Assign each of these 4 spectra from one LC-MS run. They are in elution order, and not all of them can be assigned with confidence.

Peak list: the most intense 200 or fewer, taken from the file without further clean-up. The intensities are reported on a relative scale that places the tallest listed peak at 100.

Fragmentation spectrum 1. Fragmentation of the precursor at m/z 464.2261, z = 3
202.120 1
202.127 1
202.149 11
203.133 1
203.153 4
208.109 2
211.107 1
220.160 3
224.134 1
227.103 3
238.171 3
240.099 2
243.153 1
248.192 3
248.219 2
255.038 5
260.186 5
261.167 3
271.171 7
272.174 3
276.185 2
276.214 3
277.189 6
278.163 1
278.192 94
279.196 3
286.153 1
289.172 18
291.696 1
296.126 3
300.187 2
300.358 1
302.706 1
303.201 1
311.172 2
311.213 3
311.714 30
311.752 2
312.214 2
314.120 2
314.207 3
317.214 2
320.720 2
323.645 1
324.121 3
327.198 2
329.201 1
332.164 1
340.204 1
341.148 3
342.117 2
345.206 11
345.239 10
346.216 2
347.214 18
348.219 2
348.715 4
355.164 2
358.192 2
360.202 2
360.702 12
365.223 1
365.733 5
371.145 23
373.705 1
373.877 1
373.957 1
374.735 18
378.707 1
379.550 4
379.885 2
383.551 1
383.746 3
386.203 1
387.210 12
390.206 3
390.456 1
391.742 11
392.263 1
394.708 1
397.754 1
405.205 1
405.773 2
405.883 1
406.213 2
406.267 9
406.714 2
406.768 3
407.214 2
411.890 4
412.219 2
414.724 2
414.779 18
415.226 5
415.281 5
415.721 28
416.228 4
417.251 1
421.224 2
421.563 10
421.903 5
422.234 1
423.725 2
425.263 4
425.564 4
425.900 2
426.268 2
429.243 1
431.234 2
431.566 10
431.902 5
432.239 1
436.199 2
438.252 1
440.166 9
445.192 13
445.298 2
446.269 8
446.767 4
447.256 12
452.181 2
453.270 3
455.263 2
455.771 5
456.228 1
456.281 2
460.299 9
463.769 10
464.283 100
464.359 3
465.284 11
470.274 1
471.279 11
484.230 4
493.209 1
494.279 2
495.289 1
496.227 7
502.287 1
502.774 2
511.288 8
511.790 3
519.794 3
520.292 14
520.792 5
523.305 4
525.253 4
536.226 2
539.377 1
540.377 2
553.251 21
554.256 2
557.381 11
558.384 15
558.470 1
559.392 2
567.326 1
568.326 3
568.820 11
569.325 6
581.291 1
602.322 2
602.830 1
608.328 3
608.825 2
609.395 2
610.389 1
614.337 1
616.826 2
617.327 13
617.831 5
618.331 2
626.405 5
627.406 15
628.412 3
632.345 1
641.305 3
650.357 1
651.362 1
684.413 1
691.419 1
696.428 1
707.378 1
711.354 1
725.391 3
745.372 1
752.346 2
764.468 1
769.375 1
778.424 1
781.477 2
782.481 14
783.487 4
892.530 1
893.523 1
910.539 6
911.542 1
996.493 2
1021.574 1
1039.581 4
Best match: SS(+79.97)PEQPR(+6.02)PSTSK(+4.03), moderate; or S(+79.97)SPEQPR(+6.02)PSTSK(+4.03), very weak
Explained peaks for the leading candidate: 238.171 (y2) | 523.305 (y5) | 782.481 (y7) | 391.742 (y7++) | 910.539 (y8) | 455.771 (y8++) | 1039.581 (y9) | 520.292 (y9++) | 568.820 (y10++) | 379.550 (y10+++) | 255.038 (b2) | 220.160 (y2-H2O) | 764.468 (y7-H2O) | 892.530 (y8-H2O) | 447.256 (y8-NH3++) | 1021.574 (y9-H2O) | 511.288 (y9-H2O++) | 431.566 (prec-H3PO4+++) | 379.885 (y10+++ iso1) | 431.902 (prec-H3PO4+++ iso1) | 432.239 (prec-H3PO4+++ iso2) | 511.790 (y9-H2O++ iso1) | 520.792 (y9++ iso1) | 569.325 (y10++ iso1) | 783.487 (y7 iso1) | 911.542 (y8 iso1)

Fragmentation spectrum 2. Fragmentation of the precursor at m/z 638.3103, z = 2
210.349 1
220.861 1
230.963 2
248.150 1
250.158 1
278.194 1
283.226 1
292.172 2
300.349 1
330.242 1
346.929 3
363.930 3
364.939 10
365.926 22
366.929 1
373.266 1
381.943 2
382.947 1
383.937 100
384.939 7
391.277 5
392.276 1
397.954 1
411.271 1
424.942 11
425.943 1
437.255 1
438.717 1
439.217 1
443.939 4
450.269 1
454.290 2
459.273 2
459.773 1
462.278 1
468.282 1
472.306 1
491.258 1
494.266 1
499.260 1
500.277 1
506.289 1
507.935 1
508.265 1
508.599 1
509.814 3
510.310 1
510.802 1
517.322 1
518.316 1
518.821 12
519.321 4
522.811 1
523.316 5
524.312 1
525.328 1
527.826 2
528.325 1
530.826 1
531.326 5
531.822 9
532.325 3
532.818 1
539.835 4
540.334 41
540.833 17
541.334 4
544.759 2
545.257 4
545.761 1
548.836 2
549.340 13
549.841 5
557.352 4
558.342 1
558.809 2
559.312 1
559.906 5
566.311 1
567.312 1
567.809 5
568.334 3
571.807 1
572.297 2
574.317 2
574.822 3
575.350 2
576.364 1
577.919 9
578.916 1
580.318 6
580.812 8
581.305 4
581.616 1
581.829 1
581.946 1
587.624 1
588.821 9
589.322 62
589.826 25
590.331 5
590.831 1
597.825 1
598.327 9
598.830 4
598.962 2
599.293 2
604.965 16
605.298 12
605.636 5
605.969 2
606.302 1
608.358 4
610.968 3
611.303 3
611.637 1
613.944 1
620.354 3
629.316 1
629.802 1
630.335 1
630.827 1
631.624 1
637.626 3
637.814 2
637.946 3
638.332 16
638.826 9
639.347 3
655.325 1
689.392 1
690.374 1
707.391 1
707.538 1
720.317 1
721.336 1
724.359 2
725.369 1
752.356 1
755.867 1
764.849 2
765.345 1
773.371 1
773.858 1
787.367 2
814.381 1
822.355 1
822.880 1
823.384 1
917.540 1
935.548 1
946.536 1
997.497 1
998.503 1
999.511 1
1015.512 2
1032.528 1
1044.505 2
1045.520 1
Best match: no confident match

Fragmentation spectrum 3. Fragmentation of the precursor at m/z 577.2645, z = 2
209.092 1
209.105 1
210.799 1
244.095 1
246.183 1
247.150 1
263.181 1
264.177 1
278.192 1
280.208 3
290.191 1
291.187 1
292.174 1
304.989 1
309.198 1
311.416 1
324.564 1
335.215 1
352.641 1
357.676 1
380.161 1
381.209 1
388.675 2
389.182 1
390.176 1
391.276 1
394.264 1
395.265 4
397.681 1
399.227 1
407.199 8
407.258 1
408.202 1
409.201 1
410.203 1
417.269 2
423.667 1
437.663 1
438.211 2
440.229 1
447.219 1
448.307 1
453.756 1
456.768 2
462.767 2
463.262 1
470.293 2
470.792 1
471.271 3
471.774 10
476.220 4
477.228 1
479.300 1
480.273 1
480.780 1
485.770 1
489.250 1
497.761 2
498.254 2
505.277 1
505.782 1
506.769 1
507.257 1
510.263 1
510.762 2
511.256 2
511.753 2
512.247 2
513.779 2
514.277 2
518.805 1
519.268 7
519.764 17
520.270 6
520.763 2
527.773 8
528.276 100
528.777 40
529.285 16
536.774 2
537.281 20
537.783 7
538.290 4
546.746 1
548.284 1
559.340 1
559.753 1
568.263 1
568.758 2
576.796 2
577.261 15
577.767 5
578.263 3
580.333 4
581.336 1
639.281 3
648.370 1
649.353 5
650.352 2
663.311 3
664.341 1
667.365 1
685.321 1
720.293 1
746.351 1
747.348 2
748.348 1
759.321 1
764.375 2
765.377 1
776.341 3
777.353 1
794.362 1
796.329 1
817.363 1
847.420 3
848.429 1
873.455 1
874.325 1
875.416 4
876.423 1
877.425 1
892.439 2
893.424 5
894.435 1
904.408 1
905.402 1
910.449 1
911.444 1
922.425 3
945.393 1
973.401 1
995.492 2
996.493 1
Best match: R(+6.02)EDS(+79.97)YHVR(+6.02), very strong
Precursor mass error: +2.5 ppm; Cleavages seen: 6 of 7; Stretches of unproven order: R1-E2
Explained peaks: 280.208 (y2) | 417.269 (y3) | 580.333 (y4) | 292.174 (b2) | 407.199 (b3) | 874.325 (b6) | 437.663 (b6++) | 973.401 (b7) | 263.181 (y2-NH3) | 649.353 (y5-H3PO4) | 764.375 (y6-H3PO4) | 893.424 (y7-H3PO4) | 447.219 (y7-H3PO4++) | 389.182 (b3-H2O) | 390.176 (b3-NH3) | 476.220 (b4-H3PO4) | 639.281 (b5-H3PO4) | 776.341 (b6-H3PO4) | 388.675 (b6-H3PO4++) | 875.416 (b7-H3PO4) | 438.211 (b7-H3PO4++) | 264.177 (a2) | 945.393 (a7) | 528.276 (prec-H3PO4++) | 568.263 (prec-H2O++) | 568.758 (prec-NH3++) | 408.202 (b3 iso1) | 477.228 (b4-H3PO4 iso1) | 528.777 (prec-H3PO4++ iso1) | 581.336 (y4 iso1) | 650.352 (y5-H3PO4 iso1) | 765.377 (y6-H3PO4 iso1) | 876.423 (b7-H3PO4 iso1) | 877.425 (b7-H3PO4 iso2) | 894.435 (y7-H3PO4 iso1)

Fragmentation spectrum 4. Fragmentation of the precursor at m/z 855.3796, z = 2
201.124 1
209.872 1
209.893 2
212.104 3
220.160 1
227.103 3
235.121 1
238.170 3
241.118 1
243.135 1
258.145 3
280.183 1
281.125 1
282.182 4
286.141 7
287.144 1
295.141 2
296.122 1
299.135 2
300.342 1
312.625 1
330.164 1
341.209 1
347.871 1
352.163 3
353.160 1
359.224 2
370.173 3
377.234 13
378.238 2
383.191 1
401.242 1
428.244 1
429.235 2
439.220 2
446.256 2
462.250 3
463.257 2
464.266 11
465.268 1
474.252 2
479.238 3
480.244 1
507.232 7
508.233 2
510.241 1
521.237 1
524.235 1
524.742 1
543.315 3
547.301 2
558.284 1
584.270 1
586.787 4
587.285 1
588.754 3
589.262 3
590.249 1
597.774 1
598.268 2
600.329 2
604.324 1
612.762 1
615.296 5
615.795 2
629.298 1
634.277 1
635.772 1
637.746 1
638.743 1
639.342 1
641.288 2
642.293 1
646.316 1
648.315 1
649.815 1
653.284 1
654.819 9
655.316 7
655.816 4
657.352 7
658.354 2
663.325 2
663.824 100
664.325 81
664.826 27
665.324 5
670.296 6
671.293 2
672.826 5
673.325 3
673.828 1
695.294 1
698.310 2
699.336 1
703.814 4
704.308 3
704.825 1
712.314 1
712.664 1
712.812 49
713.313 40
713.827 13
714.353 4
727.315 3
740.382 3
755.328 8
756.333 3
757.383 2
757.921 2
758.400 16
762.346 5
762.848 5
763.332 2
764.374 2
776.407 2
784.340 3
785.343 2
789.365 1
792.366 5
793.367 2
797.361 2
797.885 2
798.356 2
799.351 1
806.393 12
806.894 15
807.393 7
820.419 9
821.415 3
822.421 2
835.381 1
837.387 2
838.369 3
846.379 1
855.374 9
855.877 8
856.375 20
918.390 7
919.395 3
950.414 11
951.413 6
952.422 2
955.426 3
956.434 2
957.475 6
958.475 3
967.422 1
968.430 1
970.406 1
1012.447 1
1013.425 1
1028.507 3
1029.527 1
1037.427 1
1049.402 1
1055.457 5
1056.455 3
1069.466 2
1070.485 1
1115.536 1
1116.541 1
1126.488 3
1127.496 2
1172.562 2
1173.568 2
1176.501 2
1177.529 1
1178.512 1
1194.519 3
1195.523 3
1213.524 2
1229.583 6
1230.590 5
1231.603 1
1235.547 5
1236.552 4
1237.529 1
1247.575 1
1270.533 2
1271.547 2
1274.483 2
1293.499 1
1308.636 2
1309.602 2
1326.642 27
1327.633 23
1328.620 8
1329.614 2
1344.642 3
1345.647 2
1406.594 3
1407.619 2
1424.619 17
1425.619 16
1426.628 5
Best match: GEVPGGSAHYGGPS(+79.97)PEK(+4.03), very strong
Precursor mass error: +3.0 ppm; Cleavages seen: 13 of 16; Stretches of unproven order: G1-E2, P13-S14, E16-K17
Explained peaks: 280.183 (y2) | 377.234 (y3) | 641.288 (y5) | 698.310 (y6) | 755.328 (y7) | 918.390 (y8) | 1055.457 (y9) | 1126.488 (y10) | 1213.524 (y11) | 1270.533 (y12) | 635.772 (y12++) | 1424.619 (y14) | 712.812 (y14++) | 762.346 (y15++) | 286.141 (b3) | 383.191 (b4) | 584.270 (b7) | 792.366 (b9) | 955.426 (b10) | 1012.447 (b11) | 1069.466 (b12) | 359.224 (y3-H2O) | 446.256 (y4-H3PO4) | 543.315 (y5-H3PO4) | 600.329 (y6-H3PO4) | 657.352 (y7-H3PO4) | 820.419 (y8-H3PO4) | 957.475 (y9-H3PO4) | 1037.427 (y9-H2O) | 479.238 (y9-H3PO4++) | 1028.507 (y10-H3PO4) | 1115.536 (y11-H3PO4) | 1195.523 (y11-H2O) | 558.284 (y11-H3PO4++) | 598.268 (y11-H2O++) | 1172.562 (y12-H3PO4) | 586.787 (y12-H3PO4++) | 1229.583 (y13-H3PO4) | 615.296 (y13-H3PO4++) | 1326.642 (y14-H3PO4) | 1406.594 (y14-H2O) | 663.824 (y14-H3PO4++) | 703.814 (y14-H2O++) | 1235.547 (b14-H3PO4) | 258.145 (a3) | 764.374 (a9) | 806.393 (prec-H3PO4++) | 846.379 (prec-H2O++) | 855.374 (prec++) | 212.104 (int PGG) | 227.103 (int PE) | 299.135 (int PGGS) | 353.160 (int GSAH) | 370.173 (int PGGSA) | 507.232 (int PGGSAH) | 287.144 (b3 iso1) | 378.238 (y3 iso1) | 508.233 (int PGGSAH iso1) | 587.285 (y12-H3PO4++ iso1) | 615.795 (y13-H3PO4++ iso1) | 642.293 (y5 iso1) | 658.354 (y7-H3PO4 iso1) | 664.325 (y14-H3PO4++ iso1) | 664.826 (y14-H3PO4++ iso2) | 665.324 (y14-H3PO4++ iso3) | 713.313 (y14++ iso1) | 756.333 (y7 iso1) | 762.848 (y15++ iso1) | 793.367 (b9 iso1) | 806.894 (prec-H3PO4++ iso1) | 807.393 (prec-H3PO4++ iso2) | 821.415 (y8-H3PO4 iso1) | 822.421 (y8-H3PO4 iso2) | 855.877 (prec++ iso1) | 919.395 (y8 iso1) | 956.434 (b10 iso1) | 958.475 (y9-H3PO4 iso1) | 1056.455 (y9 iso1) | 1116.541 (y11-H3PO4 iso1) | 1127.496 (y10 iso1) | 1173.568 (y12-H3PO4 iso1) | 1230.590 (y13-H3PO4 iso1) | 1231.603 (y13-H3PO4 iso2) | 1236.552 (b14-H3PO4 iso1) | 1271.547 (y12 iso1) | 1425.619 (y14 iso1) | 1426.628 (y14 iso2)

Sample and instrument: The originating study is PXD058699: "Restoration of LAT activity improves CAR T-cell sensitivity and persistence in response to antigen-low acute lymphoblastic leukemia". Source species: Homo sapiens. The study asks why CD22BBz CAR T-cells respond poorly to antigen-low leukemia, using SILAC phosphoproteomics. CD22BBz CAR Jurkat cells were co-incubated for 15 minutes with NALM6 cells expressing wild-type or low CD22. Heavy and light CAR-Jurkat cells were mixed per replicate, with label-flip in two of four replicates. Experimental condition: strain: Jurkat (CD22BBz CAR clone) co-incubated with NALM6; material: cells; time: 15 min co-incubation; extract: phosphopeptides (TiO2 and Fe-NTA enrichment); fraction: high pH fraction 11. Proteins were subjected to digestion with trypsin. Instrument used: Q Exactive HF-X. Fragmentation used: HCD.